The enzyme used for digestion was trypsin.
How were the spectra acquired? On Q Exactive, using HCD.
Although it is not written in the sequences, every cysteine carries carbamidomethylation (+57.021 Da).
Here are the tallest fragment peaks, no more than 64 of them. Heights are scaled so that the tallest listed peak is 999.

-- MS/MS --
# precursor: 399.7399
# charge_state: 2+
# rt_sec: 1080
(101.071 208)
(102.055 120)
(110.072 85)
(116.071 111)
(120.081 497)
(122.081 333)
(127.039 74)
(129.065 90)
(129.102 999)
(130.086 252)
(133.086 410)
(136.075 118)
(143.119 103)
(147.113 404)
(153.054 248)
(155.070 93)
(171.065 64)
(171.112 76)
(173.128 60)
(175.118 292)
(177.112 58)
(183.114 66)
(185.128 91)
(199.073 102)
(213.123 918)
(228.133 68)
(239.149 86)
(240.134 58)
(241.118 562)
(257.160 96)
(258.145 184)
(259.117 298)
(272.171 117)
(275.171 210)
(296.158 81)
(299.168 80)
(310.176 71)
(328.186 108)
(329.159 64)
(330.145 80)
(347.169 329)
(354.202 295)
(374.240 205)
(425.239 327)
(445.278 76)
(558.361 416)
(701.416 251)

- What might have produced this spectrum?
  1. PE[+14.0157]LAVQK (probable)

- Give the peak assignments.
  147.113 is y1; 275.171 is y2; 374.240 is y3; 445.278 is y4; 558.361 is y5; 701.416 is y6; 241.118 is b2; 354.202 is b3; 425.239 is b4; 129.102 is y1-H2O; 130.086 is y1-NH3; 257.160 is y2-H2O; 258.145 is y2-NH3; 213.123 is a2; 143.119 is internal-AV-CO; 171.112 is internal-AV; 185.128 is internal-LA; 228.133 is internal-VQ; 310.176 is internal-E[+14.0157]LA-H2O; 328.186 is internal-E[+14.0157]LA; 101.071 is Q immonium

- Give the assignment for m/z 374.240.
  m/z 374.240 corresponds to y3, i.e. the last 3 residues (VQK), charge 1+.

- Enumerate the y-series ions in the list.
  y1, y2, y3, y4, y5 and y6.

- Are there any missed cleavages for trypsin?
  No missed sites.

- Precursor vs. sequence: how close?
  The theoretical value, m/z 399.7396, yields a relative error of +0.7 ppm.